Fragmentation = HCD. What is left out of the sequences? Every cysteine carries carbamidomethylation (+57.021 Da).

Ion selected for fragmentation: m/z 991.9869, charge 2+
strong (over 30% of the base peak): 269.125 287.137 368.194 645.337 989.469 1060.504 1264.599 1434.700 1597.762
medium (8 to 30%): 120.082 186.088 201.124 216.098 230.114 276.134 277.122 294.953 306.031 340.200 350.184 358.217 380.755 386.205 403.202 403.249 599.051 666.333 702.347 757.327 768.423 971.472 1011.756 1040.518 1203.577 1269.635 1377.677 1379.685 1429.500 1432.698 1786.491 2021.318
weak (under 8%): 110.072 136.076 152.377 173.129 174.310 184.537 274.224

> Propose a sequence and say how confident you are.
ANTVYGLGFASEQHLTQF (99%)

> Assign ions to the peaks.
645.337,y5
989.469,y8
1060.504,y9
1264.599,y11
1377.677,y12
1434.700,y13
1597.762,y14
186.088,b2
287.137,b3
386.205,b4
276.134,y2-18
277.122,y2-17
971.472,y8-18
269.125,b3-18
368.194,b4-18
702.347,b7-17
173.129,internal TV-28
201.124,internal TV
216.098,internal NT
230.114,internal TQ
110.072,imm H
120.082,imm F
136.076,imm Y

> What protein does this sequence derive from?
Homer protein homolog 3 (HOMER3, Q9NSC5), residues 85 to 102.

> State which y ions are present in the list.
y5, y8, y9, y11, y12, y13 and y14.

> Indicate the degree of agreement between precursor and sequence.
The theoretical m/z is 991.9840, which gives an error of +3.0 ppm.

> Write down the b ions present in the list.
b2, b3 and b4.